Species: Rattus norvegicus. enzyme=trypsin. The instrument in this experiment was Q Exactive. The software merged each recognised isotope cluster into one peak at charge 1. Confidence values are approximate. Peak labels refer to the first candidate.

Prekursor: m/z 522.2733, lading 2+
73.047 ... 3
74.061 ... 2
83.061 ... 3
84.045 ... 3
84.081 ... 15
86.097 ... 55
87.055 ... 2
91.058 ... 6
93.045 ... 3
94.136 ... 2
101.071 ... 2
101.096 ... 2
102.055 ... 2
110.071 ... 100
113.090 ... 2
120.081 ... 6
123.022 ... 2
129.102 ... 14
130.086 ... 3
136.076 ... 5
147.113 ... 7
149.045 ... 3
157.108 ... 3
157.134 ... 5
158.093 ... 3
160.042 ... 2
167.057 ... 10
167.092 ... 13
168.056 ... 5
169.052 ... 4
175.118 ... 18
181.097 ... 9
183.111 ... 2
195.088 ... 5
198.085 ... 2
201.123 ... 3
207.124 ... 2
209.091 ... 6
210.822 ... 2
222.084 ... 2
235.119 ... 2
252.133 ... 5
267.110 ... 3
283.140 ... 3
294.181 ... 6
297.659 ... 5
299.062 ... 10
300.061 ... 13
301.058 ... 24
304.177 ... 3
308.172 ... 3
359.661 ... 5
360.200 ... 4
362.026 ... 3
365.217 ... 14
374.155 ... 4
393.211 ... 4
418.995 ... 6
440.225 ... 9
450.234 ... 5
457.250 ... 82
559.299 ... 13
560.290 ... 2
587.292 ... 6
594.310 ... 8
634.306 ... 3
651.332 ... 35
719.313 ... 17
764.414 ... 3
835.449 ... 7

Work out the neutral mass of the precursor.
That works out to 1042.532 Da: (m/z − 1.00728) × 2.

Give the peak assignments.
a1: 84.045
imm. L/I: 86.097
imm. Q: 101.071
imm. H: 110.071
y1-H2O: 157.108
y1-NH3: 158.093
internal GH-CO: 167.092
y1: 175.118
a2: 181.097
internal GH: 195.088
internal HP-CO: 207.124
b2: 209.091
internal HP: 235.119
a3: 252.133
internal PGQ: 283.140
y5^2: 297.659
internal LGH: 308.172
y3: 360.200
a4: 365.217
b4: 393.211
y4-NH3: 440.225
b5: 450.234
y4: 457.250
a6: 559.299
b6: 587.292
y5: 594.310
y6-NH3: 634.306
y6: 651.332
y7: 764.414
y8: 835.449

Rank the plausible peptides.
[Gln->pyro-Glu]-QPALGHPGQR (secure, 99%)

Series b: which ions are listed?
b2, b4, b5 and b6.